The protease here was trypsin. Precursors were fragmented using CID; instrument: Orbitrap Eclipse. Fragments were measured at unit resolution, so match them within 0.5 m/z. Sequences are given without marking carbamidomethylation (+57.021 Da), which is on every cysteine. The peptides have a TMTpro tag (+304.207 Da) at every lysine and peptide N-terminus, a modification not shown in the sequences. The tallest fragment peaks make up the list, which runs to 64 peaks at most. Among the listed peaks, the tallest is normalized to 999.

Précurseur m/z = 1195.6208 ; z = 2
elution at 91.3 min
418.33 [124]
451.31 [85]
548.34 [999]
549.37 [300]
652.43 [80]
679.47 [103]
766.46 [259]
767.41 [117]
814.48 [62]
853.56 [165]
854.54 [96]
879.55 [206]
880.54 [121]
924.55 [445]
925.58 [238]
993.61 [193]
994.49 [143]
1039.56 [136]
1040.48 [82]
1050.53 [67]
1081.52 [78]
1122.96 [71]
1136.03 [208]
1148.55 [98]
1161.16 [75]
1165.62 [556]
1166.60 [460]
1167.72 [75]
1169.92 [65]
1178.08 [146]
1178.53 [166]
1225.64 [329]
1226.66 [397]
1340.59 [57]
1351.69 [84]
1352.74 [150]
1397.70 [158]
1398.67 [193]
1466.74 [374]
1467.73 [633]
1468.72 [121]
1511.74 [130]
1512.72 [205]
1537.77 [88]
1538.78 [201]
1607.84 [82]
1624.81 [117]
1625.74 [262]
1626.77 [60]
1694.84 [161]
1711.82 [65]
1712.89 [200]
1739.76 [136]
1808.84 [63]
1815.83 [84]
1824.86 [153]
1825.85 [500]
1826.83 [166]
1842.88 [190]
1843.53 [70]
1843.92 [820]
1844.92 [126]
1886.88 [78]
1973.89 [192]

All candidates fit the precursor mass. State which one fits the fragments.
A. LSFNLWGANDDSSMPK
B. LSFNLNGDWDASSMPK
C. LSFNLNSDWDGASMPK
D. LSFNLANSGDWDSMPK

B = LSFNLNGDWDASSMPK.

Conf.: 99%
Labelled peaks:
ion	m/z
y2	548.34
b8	1165.62
b14-NH3	1825.85
b8 13C	1166.60
y6	924.55
b10	1466.74
y8	1225.64
y2 13C	549.37
b4 or y4	766.46
y6 13C	925.58
b5	879.55
b6	993.61
b14	1842.88
b14-NH3 13C	1826.83
y5	853.56
b13-NH3	1694.84
y10	1397.70
b14-H2O	1824.86
b6 13C	994.49
y7	1039.56
y11	1511.74
b1	418.33
b5 13C	880.54
y12 or b12	1624.81
y3	679.47
b8-NH3	1148.55
y5 13C	854.54
b11	1537.77
y1	451.31
b9	1351.69
y7 13C	1040.48
b12-NH3 or y12-NH3	1607.84
b3	652.43
b7	1050.53
b13	1711.82
y9	1340.59